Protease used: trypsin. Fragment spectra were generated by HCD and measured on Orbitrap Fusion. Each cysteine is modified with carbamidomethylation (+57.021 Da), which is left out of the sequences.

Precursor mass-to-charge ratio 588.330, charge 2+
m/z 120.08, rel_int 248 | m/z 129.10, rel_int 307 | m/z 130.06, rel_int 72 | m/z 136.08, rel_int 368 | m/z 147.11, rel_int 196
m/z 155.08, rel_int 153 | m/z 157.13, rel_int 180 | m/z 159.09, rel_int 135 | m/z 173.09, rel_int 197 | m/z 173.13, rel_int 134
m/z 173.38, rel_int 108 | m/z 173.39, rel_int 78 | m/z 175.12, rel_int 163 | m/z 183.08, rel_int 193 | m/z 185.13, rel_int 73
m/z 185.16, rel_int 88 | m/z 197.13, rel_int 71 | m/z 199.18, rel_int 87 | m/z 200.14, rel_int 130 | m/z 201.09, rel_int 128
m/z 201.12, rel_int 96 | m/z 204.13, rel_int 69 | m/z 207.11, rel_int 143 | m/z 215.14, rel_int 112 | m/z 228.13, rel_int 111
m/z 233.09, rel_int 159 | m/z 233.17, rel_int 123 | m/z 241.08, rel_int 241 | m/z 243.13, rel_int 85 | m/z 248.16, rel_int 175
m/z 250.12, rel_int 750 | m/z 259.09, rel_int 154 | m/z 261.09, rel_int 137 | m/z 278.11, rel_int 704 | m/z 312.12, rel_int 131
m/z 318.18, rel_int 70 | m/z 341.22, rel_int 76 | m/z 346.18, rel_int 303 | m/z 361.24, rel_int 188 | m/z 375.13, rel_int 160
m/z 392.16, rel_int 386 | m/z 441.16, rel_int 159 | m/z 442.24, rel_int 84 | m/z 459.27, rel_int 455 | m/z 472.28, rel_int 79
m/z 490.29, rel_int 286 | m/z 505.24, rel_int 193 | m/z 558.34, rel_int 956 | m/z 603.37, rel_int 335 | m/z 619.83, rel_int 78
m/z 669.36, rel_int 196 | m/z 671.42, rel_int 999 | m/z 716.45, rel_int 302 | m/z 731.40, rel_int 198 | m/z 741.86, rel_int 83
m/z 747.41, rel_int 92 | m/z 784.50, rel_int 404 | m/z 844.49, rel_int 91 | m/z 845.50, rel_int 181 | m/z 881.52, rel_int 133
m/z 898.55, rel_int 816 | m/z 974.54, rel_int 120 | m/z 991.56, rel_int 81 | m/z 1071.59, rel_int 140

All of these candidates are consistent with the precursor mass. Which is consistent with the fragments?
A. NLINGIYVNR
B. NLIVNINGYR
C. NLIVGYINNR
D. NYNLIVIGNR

D
Matching b and y ions: 3 for A, 3 for B, 3 for C and 10 for D.

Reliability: 99%
Fragment matches:
175.12 → y(1) +R
346.18 → y(3) +GN
459.27 → y(4) +I
558.34 → y(5) +V
671.42 → y(6) +I
784.50 → y(7) +L
898.55 → y(8) +N
278.11 → b(2) +NY
392.16 → b(3) +N
505.24 → b(4) +L
442.24 → y(4)-NH3
881.52 → y(8)-NH3
261.09 → b(2)-NH3
375.13 → b(3)-NH3
250.12 → a(2)
200.14 → int(NL-CO)
228.13 → int(NL)
341.22 → int(NLI)
136.08 → imm Y